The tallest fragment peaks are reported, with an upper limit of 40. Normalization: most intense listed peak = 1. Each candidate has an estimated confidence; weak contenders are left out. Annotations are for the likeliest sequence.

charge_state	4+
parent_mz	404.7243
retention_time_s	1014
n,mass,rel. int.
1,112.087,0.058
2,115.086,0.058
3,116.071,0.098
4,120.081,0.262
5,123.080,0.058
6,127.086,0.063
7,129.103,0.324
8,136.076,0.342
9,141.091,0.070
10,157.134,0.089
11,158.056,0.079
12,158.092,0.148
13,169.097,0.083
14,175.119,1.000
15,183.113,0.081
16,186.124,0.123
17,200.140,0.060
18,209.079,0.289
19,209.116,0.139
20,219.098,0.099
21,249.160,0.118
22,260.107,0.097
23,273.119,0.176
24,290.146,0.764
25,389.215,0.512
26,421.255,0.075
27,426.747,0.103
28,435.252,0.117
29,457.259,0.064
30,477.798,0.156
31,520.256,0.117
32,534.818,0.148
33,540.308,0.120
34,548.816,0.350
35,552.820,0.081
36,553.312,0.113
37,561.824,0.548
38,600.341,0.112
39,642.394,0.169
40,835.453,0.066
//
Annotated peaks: y1 at 175.12, y2 at 290.15, y3 at 389.22, y4 at 520.26, b7++ at 435.25, b9++ at 548.82, y1-NH3 at 158.09, y2-NH3 at 273.12, b9-NH3++ at 540.31, a2 at 200.14, imm(R-NH3) at 112.09
Candidates, best first:
  QVRDRLTINMVDR (90%)
PTMs: none | Molecular formula: C66H118N24O21S | Calculated monoisotopic mass: 1614.8624 Da | Intensity explained: 45% | Order not shown by the fragments: Q1-T7, I8-N9

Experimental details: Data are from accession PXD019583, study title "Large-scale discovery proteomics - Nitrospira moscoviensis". Species of origin: Nitrospira moscoviensis. Recorded for this sample: strain: M-1; genome: NZ_CP011801.1; material: cells; medium: NOB mineral salts medium with nitrite; setting: membrane bioreactor, steady state; extract: membrane protein fraction (DDM solubilised). Digestion enzyme: trypsin. MS/MS acquired on Q Exactive.